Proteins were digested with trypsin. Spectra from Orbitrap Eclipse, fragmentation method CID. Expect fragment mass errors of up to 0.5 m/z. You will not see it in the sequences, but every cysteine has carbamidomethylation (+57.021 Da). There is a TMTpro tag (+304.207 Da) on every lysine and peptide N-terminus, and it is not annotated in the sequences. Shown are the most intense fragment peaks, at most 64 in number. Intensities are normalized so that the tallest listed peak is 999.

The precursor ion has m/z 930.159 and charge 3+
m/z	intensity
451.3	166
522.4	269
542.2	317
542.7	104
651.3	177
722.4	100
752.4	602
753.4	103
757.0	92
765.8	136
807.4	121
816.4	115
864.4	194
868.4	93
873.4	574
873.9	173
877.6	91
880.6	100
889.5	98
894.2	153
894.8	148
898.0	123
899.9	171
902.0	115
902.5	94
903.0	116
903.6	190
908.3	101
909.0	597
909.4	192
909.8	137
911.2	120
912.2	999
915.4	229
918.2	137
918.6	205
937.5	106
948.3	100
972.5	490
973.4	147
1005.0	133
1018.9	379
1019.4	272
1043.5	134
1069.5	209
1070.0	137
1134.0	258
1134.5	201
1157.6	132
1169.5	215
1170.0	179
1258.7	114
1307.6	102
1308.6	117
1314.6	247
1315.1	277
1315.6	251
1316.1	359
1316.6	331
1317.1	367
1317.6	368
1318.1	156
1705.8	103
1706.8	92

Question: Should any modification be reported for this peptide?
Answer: No, nothing to report.

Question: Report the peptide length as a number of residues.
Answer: 18 residues in total.

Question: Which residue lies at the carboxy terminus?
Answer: Lysine (K)

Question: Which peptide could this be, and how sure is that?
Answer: KACDTTGTSTNAGYTEAK
Match probability: 0.99
Alternative assignments: n/a

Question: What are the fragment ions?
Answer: {"y1": 451.3, "y2": 522.4, "b4++": 542.2, "y3": 651.3, "b8++": 722.4, "y4": 752.4, "y4 M+1": 753.4, "b9-H2O++": 757.0, "b9++": 765.8, "b10-H2O++": 807.4, "b10++": 816.4, "b11-H2O++": 864.4, "b11++": 873.4, "y15-H2O++": 902.0, "b12++": 909.0, "y15++": 911.2, "y5": 915.4, "b13++": 937.5, "y6": 972.5, "y6 M+1": 973.4, "b14++": 1018.9, "y7": 1043.5, "b15++": 1069.5, "b16++": 1134.0, "y8": 1157.6, "b17++": 1169.5, "y9": 1258.7, "y14": 1705.8, "y14 M+1": 1706.8}

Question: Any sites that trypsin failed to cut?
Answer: Total missed: 1 (after K1).

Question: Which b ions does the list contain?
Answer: b4, b8, b9, b10, b11, b12, b13, b14, b15, b16 and b17.

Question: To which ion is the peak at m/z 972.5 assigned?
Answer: m/z 972.5 is identified as y6, representing the last 6 residues (GYTEAK), charge 1+.